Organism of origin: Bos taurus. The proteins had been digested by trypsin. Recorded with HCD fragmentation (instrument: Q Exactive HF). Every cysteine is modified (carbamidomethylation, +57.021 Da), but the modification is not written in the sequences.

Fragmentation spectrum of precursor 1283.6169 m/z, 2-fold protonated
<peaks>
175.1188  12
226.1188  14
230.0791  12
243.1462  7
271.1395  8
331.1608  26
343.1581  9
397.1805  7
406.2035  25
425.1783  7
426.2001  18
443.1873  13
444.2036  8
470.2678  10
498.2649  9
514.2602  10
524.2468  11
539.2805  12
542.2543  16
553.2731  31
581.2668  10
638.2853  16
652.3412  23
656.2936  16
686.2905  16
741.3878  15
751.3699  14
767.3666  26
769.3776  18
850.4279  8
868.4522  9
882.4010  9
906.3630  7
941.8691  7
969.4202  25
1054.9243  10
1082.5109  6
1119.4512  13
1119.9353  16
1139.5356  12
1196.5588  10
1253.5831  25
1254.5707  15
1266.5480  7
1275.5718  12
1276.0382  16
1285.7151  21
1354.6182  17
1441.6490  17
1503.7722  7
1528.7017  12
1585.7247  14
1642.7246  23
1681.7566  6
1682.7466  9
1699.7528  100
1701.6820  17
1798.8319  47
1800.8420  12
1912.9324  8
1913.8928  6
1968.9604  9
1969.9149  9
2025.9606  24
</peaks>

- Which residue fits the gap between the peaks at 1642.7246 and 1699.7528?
  The step is 57.0282; glycine (G) has residue mass 57.0215 and matches it.

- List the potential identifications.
  - NGVGGGVGGIVGGGSSTGGGLSDDVFGSSR - 99%

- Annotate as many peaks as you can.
  y1 = 175.1188, a3 = 243.1462, b3 = 271.1395, y4 = 406.2035, b6-17 = 425.1783, b7-17 = 524.2468, y5 = 553.2731, b8-17 = 581.2668, b9-17 = 638.2853, y6 = 652.3412, b10-17 = 751.3699, y7 = 767.3666, b11-17 = 850.4279, y8 = 882.4010, y9 = 969.4202, y10 = 1082.5109, y11 = 1139.5356, y12 = 1196.5588, y13 = 1253.5831, y14 = 1354.6182, y15 = 1441.6490, y16 = 1528.7017, y17 = 1585.7247, y18 = 1642.7246, y19-18 = 1681.7566, y19-17 = 1682.7466, y19 = 1699.7528, y20 = 1798.8319, y22 = 1968.9604, y23 = 2025.9606

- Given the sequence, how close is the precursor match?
  The expected m/z is 1283.6100, making the error +5.3 ppm.

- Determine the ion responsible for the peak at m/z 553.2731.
  m/z 553.2731 corresponds to y5, i.e. the last 5 residues (FGSSR), charge 1+.

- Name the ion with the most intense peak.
  m/z: 1699.7528 | Ion: y19 | Description: the last 19 residues (GGGSSTGGGLSDDVFGSSR), charge 1+

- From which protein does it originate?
  Desmoplakin (DSP, E1BKT9), residues 2575 to 2604.